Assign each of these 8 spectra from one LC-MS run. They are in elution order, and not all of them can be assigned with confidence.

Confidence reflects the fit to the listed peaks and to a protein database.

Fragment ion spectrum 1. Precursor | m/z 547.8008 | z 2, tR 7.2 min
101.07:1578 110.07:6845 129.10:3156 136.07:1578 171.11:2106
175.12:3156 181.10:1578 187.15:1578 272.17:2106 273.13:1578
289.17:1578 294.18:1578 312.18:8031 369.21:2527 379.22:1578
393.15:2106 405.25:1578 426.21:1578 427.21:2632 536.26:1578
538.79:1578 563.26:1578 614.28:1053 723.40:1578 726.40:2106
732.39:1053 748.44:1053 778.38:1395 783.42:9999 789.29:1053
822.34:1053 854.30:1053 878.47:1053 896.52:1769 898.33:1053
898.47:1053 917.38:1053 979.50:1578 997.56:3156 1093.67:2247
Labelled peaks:
175.12: y1
312.18: y2
726.40: y6
369.21: b4
783.42: b8
878.47: y8-H2O
181.10: b2-H2O
294.18: b3-H2O
171.11: a2
538.79: precursor-H2O++
110.07: imm H
Best hit: PTIGISVDHR - low

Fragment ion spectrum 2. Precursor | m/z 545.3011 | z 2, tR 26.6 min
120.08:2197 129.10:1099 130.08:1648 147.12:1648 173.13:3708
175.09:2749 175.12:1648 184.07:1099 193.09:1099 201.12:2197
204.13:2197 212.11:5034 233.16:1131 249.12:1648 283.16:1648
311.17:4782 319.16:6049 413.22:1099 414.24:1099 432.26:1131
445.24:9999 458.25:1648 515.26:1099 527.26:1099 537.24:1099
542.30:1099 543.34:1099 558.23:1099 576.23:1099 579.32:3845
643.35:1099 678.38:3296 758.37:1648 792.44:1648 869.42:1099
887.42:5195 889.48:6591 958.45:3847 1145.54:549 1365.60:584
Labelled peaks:
204.13: y2
319.16: y3
579.32: y5
678.38: y6
792.44: y7
889.48: y8
445.24: y8++
201.12: b2
130.08: y1-NH3
173.13: a2
212.11: int. PN
311.17: int. VPN
120.08: imm F
Best hit: TVPNVFIN[Deamidated]GK - high
Formula: C50H80N12O15; Cleavages seen: 6 of 9; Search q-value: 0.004

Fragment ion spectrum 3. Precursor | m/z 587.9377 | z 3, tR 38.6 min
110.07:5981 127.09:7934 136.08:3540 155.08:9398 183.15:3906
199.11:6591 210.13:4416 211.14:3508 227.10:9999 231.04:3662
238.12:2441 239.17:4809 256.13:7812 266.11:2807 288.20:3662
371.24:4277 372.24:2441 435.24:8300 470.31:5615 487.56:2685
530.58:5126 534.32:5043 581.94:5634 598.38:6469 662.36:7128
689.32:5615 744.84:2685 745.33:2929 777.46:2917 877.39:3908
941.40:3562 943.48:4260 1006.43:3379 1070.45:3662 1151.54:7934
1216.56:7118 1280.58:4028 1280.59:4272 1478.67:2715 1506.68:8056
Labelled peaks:
288.20: y2
435.24: y3
534.32: y4
662.36: y5
1070.45: y6
1280.58: y8
1506.68: y10
155.08: b2
256.13: b3
371.24: y3-CH4SO
470.31: y4-CH4SO
744.84: y10-H2O++
745.33: y10-NH3++
238.12: b3-H2O
127.09: a2
581.94: precursor-H2O+++
Best hit: GPTPEPLC[Glutathione]QVM[Oxidation]LR - fairly high
Formula: C72H120N20O25S3; Cleavages seen: 8 of 12; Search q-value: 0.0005

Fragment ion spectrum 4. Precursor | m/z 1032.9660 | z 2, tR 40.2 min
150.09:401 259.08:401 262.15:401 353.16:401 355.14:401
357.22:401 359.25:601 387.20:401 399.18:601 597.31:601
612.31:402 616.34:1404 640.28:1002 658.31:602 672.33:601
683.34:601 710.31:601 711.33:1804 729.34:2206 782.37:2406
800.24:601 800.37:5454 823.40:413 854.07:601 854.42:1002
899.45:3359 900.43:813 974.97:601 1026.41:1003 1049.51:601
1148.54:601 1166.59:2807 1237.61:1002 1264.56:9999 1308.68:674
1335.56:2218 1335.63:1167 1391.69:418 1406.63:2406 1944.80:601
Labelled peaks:
359.25: y3
616.34: y6
899.45: y9
1264.56: y12
1406.63: y14
658.31: b7
729.34: b8
800.37: b9
1166.59: y12-H3PO4
1237.61: y13-H3PO4
1308.68: y14-H3PO4
711.33: b8-H2O
782.37: b9-H2O
Best hit: AGGEETLAAPST[Phospho]PADAADALR selected as M+1 - medium; AGGEETLAAPS[Phospho]TPADAADALR selected as M+1 - very low
The peaks do not settle the modification site.

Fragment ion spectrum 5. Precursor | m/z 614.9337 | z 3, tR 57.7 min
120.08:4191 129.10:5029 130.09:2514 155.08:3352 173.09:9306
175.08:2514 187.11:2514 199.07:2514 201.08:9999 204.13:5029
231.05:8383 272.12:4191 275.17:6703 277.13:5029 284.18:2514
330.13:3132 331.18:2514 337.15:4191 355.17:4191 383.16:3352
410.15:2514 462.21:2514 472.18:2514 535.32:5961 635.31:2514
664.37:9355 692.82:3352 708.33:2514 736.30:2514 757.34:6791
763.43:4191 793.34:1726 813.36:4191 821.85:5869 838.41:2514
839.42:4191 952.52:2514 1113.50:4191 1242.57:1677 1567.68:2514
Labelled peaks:
204.13: y2
275.17: y3
535.32: y5
664.37: y6
763.43: y7
1242.57: y9
757.34: y12++
821.85: y13++
201.08: b2
330.13: b3
129.10: y1-H2O
187.11: y2-NH3
173.09: a2
120.08: imm F
Best hit: AEEDGVAC[Glutathione]VEFIAGK - fairly high
Formula: C76H119N19O30S2; Cleavages seen: 8 of 14; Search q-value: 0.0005

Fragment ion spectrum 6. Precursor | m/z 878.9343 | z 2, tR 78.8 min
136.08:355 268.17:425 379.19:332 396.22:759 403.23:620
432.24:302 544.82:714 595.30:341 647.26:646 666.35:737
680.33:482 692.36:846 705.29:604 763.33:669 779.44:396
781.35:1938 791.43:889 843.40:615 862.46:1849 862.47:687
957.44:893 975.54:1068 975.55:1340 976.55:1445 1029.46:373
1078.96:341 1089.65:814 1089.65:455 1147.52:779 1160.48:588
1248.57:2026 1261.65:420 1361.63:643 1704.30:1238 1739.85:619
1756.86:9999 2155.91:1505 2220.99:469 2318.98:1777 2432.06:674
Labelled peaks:
403.23: y5
680.33: y7
843.40: y8
957.44: y9
1147.52: y10
1248.57: y11
1361.63: y12
268.17: b3
396.22: b4
379.19: b4-NH3
1756.86: precursor
136.08: imm Y
Best hit: GPLQLTW[Trp->Kynurenin]NYNYGAAGK - fairly high
Formula: C80H117N21O24; Cleavages seen: 8 of 15

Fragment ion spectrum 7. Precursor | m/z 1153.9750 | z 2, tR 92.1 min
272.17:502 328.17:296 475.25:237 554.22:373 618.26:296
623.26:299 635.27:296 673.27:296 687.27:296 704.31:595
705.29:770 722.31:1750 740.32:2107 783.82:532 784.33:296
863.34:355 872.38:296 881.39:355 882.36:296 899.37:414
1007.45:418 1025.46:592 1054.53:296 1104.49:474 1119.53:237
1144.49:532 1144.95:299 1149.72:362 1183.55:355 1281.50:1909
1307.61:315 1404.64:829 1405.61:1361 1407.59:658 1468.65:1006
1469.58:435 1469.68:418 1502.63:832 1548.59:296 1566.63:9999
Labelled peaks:
272.17: y2
673.27: y5
1281.50: y10
1469.58: y12
1566.63: y13
783.82: y13++
554.22: b5
740.32: b7
1025.46: b10
1468.65: y13-H3PO4
1502.63: y13-CH4SO
623.26: b6-H2O
722.31: b7-H2O
1007.45: b10-H2O
1104.49: precursor-H3PO4++
1144.95: precursor-NH3++
Best hit: GFFDSSVPSTPM[Oxidation]YNSSFS[Phospho]PR selected as M+1 - medium; GFFDSSVPSTPM[Oxidation]YNSS[Phospho]FSPR selected as M+1 - very low
The peaks do not settle the modification site.

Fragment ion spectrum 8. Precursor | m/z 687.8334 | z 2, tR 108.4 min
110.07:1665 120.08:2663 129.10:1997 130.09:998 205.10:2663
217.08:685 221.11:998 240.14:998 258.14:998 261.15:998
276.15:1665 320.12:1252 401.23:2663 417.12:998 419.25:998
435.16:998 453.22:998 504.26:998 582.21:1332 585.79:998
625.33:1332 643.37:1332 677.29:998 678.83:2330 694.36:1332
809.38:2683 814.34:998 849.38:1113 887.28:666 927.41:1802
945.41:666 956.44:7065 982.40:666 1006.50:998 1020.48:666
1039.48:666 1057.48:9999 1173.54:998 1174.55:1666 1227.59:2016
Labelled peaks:
276.15: y2
504.26: y4
809.38: y6
956.44: y7
1057.48: y8
585.79: y9++
1227.59: y10
205.10: b2
129.10: y1-H2O
258.14: y2-H2O
1039.48: y8-H2O
401.23: b4-H2O
678.83: precursor-H2O++
120.08: imm F
Best hit: FGLTFDW[Trp->Kynurenin]EVEK - fairly high
Formula: C65H91N13O20; Cleavages seen: 7 of 10; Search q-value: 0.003

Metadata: Conditions of this sample: organism: Hordeum vulgare; strain: Golden Promise; material: embryo; extract: phosphopeptide enrichment (HAMMOC, titania). Digestion enzyme: trypsin. The mass spectrometer was TripleTOF 5600.